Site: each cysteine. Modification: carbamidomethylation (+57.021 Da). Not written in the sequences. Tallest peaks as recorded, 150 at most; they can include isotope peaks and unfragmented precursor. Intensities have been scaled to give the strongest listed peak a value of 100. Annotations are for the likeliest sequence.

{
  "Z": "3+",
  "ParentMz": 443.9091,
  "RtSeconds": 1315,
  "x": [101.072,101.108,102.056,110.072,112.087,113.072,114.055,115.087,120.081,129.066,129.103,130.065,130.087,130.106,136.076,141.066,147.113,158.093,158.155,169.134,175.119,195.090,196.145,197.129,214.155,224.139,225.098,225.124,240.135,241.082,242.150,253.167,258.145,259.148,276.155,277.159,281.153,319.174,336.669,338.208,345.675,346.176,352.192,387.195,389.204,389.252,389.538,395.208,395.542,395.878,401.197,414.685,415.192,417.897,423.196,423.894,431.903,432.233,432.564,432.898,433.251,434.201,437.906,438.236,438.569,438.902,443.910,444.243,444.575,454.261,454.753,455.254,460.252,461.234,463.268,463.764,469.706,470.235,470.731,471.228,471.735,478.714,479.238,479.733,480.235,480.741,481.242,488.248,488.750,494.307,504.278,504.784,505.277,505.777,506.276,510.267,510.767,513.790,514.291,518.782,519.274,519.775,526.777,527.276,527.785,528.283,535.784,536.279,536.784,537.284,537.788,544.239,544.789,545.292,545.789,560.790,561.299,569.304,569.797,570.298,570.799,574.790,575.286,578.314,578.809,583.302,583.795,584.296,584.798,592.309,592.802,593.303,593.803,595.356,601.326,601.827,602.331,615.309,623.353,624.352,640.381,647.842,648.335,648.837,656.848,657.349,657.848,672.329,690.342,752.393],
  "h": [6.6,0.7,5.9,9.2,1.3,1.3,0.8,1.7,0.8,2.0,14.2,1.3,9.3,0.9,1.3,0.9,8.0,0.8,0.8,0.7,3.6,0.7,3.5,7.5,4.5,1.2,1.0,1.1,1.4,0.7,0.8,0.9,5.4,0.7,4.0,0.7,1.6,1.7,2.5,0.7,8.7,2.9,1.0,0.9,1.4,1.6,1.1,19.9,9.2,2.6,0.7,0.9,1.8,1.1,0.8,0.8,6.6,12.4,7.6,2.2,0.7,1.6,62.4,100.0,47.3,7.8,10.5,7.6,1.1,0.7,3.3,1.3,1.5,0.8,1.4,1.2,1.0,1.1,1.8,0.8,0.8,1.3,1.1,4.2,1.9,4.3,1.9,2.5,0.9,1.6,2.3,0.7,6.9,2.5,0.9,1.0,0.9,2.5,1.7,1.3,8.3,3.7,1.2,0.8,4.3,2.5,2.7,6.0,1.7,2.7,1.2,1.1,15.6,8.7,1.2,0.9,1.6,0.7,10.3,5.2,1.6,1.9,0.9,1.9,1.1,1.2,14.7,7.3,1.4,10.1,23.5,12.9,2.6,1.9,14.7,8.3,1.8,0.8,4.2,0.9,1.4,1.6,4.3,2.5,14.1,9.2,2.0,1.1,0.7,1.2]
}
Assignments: 147.11 (y1 +K) | 276.16 (y2 +E) | 561.30 (y4 +RE) | 281.15 (y4^2+) | 690.34 (y5 +E) | 345.68 (y5^2+) | 488.25 (y7^2+ +RE) | 544.79 (y8^2+ +L) | 601.33 (y9^2+ +L) | 242.15 (b2 +QL) | 640.38 (b5 +LRE) | 463.27 (b7^2+ +ER) | 527.79 (b8^2+ +E) | 592.31 (b9^2+ +E) | 129.10 (y1-H2O) | 130.09 (y1-NH3) | 258.15 (y2-H2O) | 672.33 (y5-H2O) | 336.67 (y5-H2O^2+) | 401.20 (y6-H2O^2+) | 479.24 (y7-H2O^2+) | 479.73 (y7-NH3^2+) | 535.78 (y8-H2O^2+) | 536.28 (y8-NH3^2+) | 224.14 (b2-H2O) | 225.12 (b2-NH3) | 338.21 (b3-NH3) | 494.31 (b4-NH3) | 623.35 (b5-NH3) | 752.39 (b6-NH3) | 454.26 (b7-H2O^2+) | 454.75 (b7-NH3^2+) | 518.78 (b8-H2O^2+) | 519.27 (b8-NH3^2+) | 583.30 (b9-H2O^2+) | 583.80 (b9-NH3^2+) | 101.07 (a1) | 214.16 (a2) | 437.91 (precursor-H2O^3+) | 438.24 (precursor-NH3^3+) | 443.91 (precursor^3+) | 415.19 (internal REE) | 544.24 (internal EERE) | 101.11 (imm K) | 102.06 (imm E) | 112.09 (imm R-NH3) | 130.11 (y1-H2O isotope) | 259.15 (y2-H2O isotope) | 277.16 (y2 isotope) | 346.18 (y5^2+ isotope) | 438.57 (precursor-NH3^3+ isotope) | 438.90 (precursor-NH3^3+ 2nd isotope) | 444.24 (precursor^3+ isotope) | 444.58 (precursor^3+ 2nd isotope) | 455.25 (b7-NH3^2+ isotope) | 480.24 (y7-NH3^2+ isotope) | 488.75 (y7^2+ isotope) | 519.78 (b8-NH3^2+ isotope) | 528.28 (b8^2+ isotope) | 536.78 (y8-NH3^2+ isotope) | 545.29 (y8^2+ isotope) | 545.79 (y8^2+ 2nd isotope) | 584.30 (b9-NH3^2+ isotope) | 584.80 (b9-NH3^2+ 2nd isotope) | 601.83 (y9^2+ isotope) | 602.33 (y9^2+ 2nd isotope) | 624.35 (b5-NH3 isotope)
Suggested sequence: QLLREEREEK 99%
Modified residues: none
Calculated monoisotopic mass: 1328.7048 Da
Precursor mass error: +0.5 ppm
Share of listed intensity explained: 65%
Bond coverage: 8 of 9
Source protein: Trichohyalin (TCHH, Q07283)
Protein positions: 1319-1328

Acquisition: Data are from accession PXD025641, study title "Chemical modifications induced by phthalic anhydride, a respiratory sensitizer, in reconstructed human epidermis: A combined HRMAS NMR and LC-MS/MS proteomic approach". Species of origin: Homo sapiens. The proteins underwent trypsin digestion. The instrument used was Q Exactive HF.